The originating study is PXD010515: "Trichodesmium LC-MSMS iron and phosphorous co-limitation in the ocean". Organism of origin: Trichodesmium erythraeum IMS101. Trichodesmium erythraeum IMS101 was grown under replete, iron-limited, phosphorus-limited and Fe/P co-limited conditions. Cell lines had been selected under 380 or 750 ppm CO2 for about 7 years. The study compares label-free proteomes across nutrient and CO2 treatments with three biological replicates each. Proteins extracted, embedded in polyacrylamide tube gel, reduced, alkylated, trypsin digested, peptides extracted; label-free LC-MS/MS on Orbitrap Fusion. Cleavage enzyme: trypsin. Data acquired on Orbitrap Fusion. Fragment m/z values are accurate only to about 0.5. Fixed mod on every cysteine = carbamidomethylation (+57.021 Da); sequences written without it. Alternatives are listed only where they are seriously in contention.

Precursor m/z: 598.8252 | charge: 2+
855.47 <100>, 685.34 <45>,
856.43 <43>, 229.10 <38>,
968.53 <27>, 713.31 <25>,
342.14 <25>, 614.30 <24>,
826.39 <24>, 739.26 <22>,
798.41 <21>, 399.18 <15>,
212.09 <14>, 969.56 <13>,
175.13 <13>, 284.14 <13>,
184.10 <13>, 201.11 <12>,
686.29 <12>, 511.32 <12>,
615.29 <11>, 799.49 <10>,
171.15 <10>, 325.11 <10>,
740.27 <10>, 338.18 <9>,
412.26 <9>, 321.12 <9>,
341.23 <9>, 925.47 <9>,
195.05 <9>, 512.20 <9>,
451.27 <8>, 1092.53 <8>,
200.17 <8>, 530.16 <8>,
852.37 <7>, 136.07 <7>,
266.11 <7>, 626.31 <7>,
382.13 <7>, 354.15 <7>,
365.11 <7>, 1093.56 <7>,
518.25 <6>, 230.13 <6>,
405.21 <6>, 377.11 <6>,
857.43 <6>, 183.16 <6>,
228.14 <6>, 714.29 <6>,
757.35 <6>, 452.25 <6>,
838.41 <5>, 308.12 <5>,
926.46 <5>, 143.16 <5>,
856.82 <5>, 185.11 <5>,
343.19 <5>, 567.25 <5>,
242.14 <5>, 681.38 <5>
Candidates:
1) NNLGLAYIYR	weak, 50%
2) NNLGIAYIYR	weak, 50%
The I/L forms fit the peaks equally well.
Explained peaks (top candidate):
mz,ion
136.07,immonium Y
175.13,y1+
201.11,a2+
212.09,b2-NH3+
229.10,b2+
321.12,y2-NH3+
325.11,b3-NH3+
338.18,y2+
342.14,b3+
382.13,b4-NH3+
399.18,b4+
451.27,y3+
614.30,y4+
615.29,y4+ iso1
685.34,y5+
686.29,y5+ iso1
798.41,y6+
799.49,y6+ iso1
838.41,y7-NH3+
855.47,y7+
856.43,y7+ iso1
968.53,y8+
969.56,y8+ iso1